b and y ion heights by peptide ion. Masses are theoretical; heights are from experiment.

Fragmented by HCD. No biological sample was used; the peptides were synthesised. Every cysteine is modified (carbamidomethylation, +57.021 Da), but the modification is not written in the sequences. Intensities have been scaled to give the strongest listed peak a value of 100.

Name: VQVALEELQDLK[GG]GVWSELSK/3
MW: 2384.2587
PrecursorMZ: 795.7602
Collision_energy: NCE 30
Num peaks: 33
147.113 3 y1+
228.134 100 b2+
234.145 12 y2+
327.203 22 b3+
347.229 9 y3+
398.240 8 b4+
476.271 5 y4+
511.324 3 b5+
563.304 15 y5+
574.309 7 y9++
630.851 4 y10++
640.366 2 b6+
688.364 2 y11++
749.383 28 y6+
752.394 4 y12++
769.409 3 b7+
808.936 7 y13++
848.451 5 y7+
873.457 7 y14++
882.493 2 b8+
905.473 41 y8+
937.978 15 y15++
994.520 14 y16++
1030.039 25 y17++
1079.573 30 y18++
1125.579 2 b10+
1143.602 2 y19++
1147.611 13 y9+
1260.695 5 y10+
1375.722 9 y11+
1503.780 6 y12+
1616.864 2 y13+
1745.907 1 y14+

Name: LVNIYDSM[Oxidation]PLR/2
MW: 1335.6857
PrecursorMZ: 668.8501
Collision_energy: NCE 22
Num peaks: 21
175.119 7 y1+
213.160 31 b2+
327.203 61 b3+
385.256 21 y3+
440.287 30 b4+
449.210 2 y7++
505.752 2 y8++
532.291 5 y4+
562.774 31 y9++
603.350 7 b5+
612.308 6 y10++
619.323 14 y5+
718.377 4 b6+
734.350 32 y6+
805.409 1 b7+
897.413 100 y7+
952.444 4 b8+
1010.498 17 y8+
1124.541 39 y9+
1162.581 2 b10+
1223.609 1 y10+

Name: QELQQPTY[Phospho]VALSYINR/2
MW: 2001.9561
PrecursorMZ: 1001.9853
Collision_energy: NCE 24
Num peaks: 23
175.119 2 y1+
258.108 6 b2+
289.162 7 y2+
371.193 13 b3+
402.246 9 y3+
499.251 18 b4+
565.309 12 y4+
627.310 22 b5+
652.341 28 y5+
688.834 10 y11++
752.863 9 y12++
765.425 12 y6+
816.893 8 y13++
836.462 21 y7+
873.435 16 y14++
935.531 10 y8+
1068.440 3 b8+
1167.508 2 b9+
1178.561 4 y9+
1238.545 1 b10+
1351.629 5 b11+
1376.661 100 y11+
1504.720 6 y12+

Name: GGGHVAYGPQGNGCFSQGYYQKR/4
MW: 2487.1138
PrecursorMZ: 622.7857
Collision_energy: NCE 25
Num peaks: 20
309.131 4 b4+
398.690 12 b9++
407.714 13 y6++
462.720 14 b10++
479.236 10 b6+
491.230 11 b11++
588.793 7 y9++
597.274 33 y15+++
616.281 15 y16+++
642.299 21 b7+
668.809 12 y10++
697.320 34 y11++
699.321 64 b8+
754.341 29 y12++
782.852 100 y13++
814.421 7 y6+
846.881 25 y14++
895.407 6 y15++
923.918 5 y16++
924.432 9 b10+

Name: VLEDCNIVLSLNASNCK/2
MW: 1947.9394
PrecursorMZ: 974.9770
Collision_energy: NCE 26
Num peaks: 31
147.113 3 y1+
213.160 17 b2+
307.143 9 y2+
342.202 6 b3+
421.186 11 y3+
457.229 8 b4+
508.218 21 y4+
579.255 17 y5+
617.260 5 b5+
693.298 39 y6+
731.303 21 b6+
746.866 1 y13++
804.379 1 y14++
806.383 27 y7+
844.387 49 b7+
868.901 7 y15++
893.415 100 y8+
925.443 5 y16++
943.455 31 b8+
1006.499 89 y9+
1056.539 16 b9+
1105.567 100 y10+
1143.571 3 b10+
1218.651 15 y11+
1256.656 2 b11+
1332.694 11 y12+
1370.698 1 b12+
1441.736 3 b13+
1492.725 5 y13+
1607.752 5 y14+
1736.794 2 y15+

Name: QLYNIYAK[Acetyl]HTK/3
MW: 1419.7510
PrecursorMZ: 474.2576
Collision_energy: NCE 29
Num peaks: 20
147.113 8 y1+
242.150 7 b2+
248.160 12 y2+
278.166 3 y4++
313.685 11 y5++
385.219 25 y3+
395.216 36 y6++
405.213 8 b3+
451.758 20 y7++
508.780 20 y8++
519.256 8 b4+
555.325 32 y4+
590.311 23 y9++
626.362 100 y5+
632.340 6 b5+
646.854 2 y10++
789.425 86 y6+
866.441 1 b7+
902.509 10 y7+
1016.552 5 y8+

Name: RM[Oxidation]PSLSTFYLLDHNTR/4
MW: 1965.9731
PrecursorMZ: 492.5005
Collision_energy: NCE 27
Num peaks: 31
152.576 2 b2++
175.119 10 y1+
244.618 49 b4++
264.138 14 y4++
276.167 4 y2+
301.160 2 b5++
304.144 30 b2+
321.651 6 y5++
344.514 4 y8+++
344.676 18 b6++
378.193 22 y6++
390.210 12 y3+
393.537 6 y9+++
427.219 3 y10+++
434.735 47 y7++
488.229 59 b4+
516.267 100 y8++
527.268 29 y4+
589.801 76 y9++
601.313 64 b5+
640.325 46 y10++
642.295 44 y5+
683.841 68 y11++
688.345 12 b6+
740.383 15 y12++
755.379 50 y6+
789.392 16 b7+
868.464 28 y7+
936.461 4 b8+
1031.527 16 y8+
1178.595 3 y9+

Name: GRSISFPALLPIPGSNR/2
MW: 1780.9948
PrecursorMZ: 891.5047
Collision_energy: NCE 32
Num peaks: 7
175.119 67 y1+
530.268 67 y5+
740.405 100 y7+
853.489 33 y8+
1042.604 67 b10+
1134.663 100 y11+
1252.741 67 b12+

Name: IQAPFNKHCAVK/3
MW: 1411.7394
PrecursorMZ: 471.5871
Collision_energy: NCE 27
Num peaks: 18
147.113 6 y1+
242.150 26 b2+
246.181 3 y2+
307.658 2 y5++
313.187 6 b3+
317.218 2 y3+
428.727 2 y7++
477.249 4 y4+
502.261 5 y8++
550.787 56 y9++
586.306 100 y10++
614.308 10 y5+
633.824 3 b11++
650.335 21 y11++
742.403 3 y6+
856.446 5 y7+
1003.514 5 y8+
1100.567 5 y9+

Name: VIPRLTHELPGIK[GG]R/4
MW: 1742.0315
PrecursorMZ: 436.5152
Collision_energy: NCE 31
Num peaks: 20
175.119 10 y1+
213.160 18 b2+
342.711 66 y5++
399.253 4 y6++
409.256 7 b7++
417.257 23 y2+
473.777 31 b8++
510.967 19 y12+++
530.319 27 b9++
548.662 3 y13+++
578.846 1 b10++
587.362 22 y4+
607.356 9 b11++
680.445 3 b6+
684.415 100 y5+
797.499 8 y6+
817.504 3 b7+
926.542 3 y7+
946.547 3 b8+
1059.631 3 b9+

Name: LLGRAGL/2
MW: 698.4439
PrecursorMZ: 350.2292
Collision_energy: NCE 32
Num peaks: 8
132.102 3 y1+
189.123 2 y2+
227.175 2 b2+
260.160 4 y3+
416.262 2 y4+
473.283 100 y5+
568.357 1 b6+
586.367 70 y6+

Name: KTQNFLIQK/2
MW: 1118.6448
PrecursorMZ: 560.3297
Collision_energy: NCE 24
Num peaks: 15
147.113 35 y1+
230.150 10 b2+
275.171 29 y2+
366.706 6 b6++
388.255 17 y3+
496.282 7 y8++
501.340 7 y4+
619.320 9 b5+
648.408 7 y5+
732.404 32 b6+
762.451 14 y6+
845.488 59 b7+
890.509 36 y7+
973.547 42 b8+
991.557 100 y8+

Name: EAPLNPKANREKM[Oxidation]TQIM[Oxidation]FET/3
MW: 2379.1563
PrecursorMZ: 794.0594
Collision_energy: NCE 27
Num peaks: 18
120.066 54 y1+
201.087 69 b2+
298.140 23 b3+
396.177 31 y3+
411.224 15 b4+
525.267 31 b5+
543.212 23 y4+
674.870 15 b12++
798.912 15 b14++
862.941 31 b15++
919.483 69 b16++
928.456 100 y15++
985.477 38 y16++
993.001 85 b17++
1042.019 15 y17++
1066.535 31 b18++
1090.546 100 y18++
1131.056 23 b19++

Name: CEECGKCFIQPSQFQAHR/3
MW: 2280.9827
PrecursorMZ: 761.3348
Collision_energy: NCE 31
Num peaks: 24
175.119 10 y1+
290.081 15 b2+
312.178 5 y2+
383.215 5 y3+
419.123 9 b3+
437.220 2 y7++
462.654 2 b7++
485.746 19 y8++
511.274 7 y4+
536.188 9 b8++
579.154 3 b4+
658.342 12 y5+
764.270 6 b6+
786.401 7 y6+
852.425 2 y14++
873.433 15 y7+
924.301 5 b7+
932.441 5 y15++
970.485 100 y8+
996.962 4 y16++
1071.369 10 b8+
1098.544 19 y9+
1184.453 9 b9+
1312.512 2 b10+